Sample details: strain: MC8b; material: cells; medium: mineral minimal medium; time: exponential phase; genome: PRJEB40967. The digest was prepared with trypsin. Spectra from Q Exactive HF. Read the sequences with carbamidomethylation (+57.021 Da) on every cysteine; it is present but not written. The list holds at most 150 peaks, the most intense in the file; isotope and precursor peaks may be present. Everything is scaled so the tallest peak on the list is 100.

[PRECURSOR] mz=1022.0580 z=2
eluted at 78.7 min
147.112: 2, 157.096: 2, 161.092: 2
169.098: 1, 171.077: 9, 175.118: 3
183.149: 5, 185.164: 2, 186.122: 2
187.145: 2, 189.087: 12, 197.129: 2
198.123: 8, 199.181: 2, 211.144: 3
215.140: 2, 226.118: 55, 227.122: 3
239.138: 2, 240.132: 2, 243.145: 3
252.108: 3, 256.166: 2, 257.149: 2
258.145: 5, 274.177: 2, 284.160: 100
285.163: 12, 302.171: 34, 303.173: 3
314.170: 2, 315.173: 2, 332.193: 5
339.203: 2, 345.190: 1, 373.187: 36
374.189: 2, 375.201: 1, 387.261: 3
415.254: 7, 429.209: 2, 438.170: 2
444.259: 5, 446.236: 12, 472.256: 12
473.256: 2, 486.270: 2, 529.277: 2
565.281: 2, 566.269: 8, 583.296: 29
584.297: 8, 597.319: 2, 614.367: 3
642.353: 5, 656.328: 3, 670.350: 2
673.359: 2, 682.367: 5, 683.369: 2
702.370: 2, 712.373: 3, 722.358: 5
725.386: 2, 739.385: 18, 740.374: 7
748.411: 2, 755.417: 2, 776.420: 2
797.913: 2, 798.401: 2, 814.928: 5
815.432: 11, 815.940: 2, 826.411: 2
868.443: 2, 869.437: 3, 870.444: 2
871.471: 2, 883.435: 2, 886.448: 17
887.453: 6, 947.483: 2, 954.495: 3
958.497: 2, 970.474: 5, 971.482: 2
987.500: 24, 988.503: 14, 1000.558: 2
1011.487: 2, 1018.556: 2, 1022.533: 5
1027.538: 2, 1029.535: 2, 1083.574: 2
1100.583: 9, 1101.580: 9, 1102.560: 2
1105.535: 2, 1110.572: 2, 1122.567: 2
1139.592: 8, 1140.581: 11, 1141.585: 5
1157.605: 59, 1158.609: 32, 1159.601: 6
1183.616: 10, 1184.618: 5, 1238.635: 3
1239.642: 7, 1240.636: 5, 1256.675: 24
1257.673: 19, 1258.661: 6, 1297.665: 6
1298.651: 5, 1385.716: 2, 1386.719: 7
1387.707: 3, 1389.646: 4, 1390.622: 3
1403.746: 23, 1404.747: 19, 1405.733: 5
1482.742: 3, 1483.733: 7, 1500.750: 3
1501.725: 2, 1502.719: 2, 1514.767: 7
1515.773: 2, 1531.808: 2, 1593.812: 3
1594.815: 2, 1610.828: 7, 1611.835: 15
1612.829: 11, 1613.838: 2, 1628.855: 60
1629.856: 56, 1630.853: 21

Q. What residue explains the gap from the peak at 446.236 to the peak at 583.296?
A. Gap: 137.060 | Match: histidine (H) | Residue mass: 137.059

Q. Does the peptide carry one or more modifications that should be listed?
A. None to report.

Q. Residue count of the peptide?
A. A total of 19 residues.

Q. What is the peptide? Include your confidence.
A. STILPQFVGLTFGVHNGQK - 99%

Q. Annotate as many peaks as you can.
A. 147.112 = y(1), 157.096 = int. VG, 161.092 = a(2), 171.077 = b(2)-H2O, 183.149 = int. LP-CO, 187.145 = int. TI-CO, 189.087 = b(2), 197.129 = int. TI-H2O, 198.123 = int. PQ-CO, 211.144 = int. LP, 215.140 = int. TI, 226.118 = int. PQ, 227.122 = int. PQ 13C, 252.108 = int. HN, 258.145 = y(2)-NH3, 274.177 = a(3), 284.160 = b(3)-H2O, 285.163 = b(3)-H2O 13C, 302.171 = b(3), 303.173 = b(3) 13C, 332.193 = y(3), 339.203 = int. LPQ, 373.187 = int. PQF, 374.189 = int. PQF 13C, 375.201 = int. QFV, 387.261 = a(4), 415.254 = b(4), 429.209 = y(4)-NH3, 446.236 = y(4), 472.256 = int. PQFV, 473.256 = int. PQFV 13C, 486.270 = int. LPQF, 529.277 = int. PQFVG, 566.269 = y(5)-NH3, 583.296 = y(5), 584.297 = y(5) 13C, 682.367 = y(6), 683.369 = y(6) 13C, 702.370 = y(13)²⁺, 722.358 = y(7)-NH3, 739.385 = y(7), 814.928 = y(15)²⁺, 871.471 = y(16)²⁺, 886.448 = y(8), 887.453 = y(8) 13C, 970.474 = y(9)-NH3, 971.482 = y(9)-NH3 13C, 987.500 = y(9), 988.503 = y(9) 13C, 1100.583 = y(10), 1101.580 = y(10) 13C, 1139.592 = y(11)-H2O, 1140.581 = y(11)-NH3, 1141.585 = y(11)-NH3 13C, 1157.605 = y(11), 1158.609 = y(11) 13C, 1239.642 = y(12)-NH3, 1240.636 = y(12)-NH3 13C, 1256.675 = y(12), 1257.673 = y(12) 13C, 1386.719 = y(13)-NH3, 1403.746 = y(13), 1404.747 = y(13) 13C, 1514.767 = y(14)-NH3, 1515.773 = y(14)-NH3 13C, 1531.808 = y(14), 1610.828 = y(15)-H2O, 1611.835 = y(15)-NH3, 1612.829 = y(15)-NH3 13C, 1613.838 = y(15)-NH3 13C2, 1628.855 = y(15), 1629.856 = y(15) 13C, 1630.853 = y(15) 13C2

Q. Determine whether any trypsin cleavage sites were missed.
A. No missed sites.

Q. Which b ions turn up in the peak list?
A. b2, b3 and b4.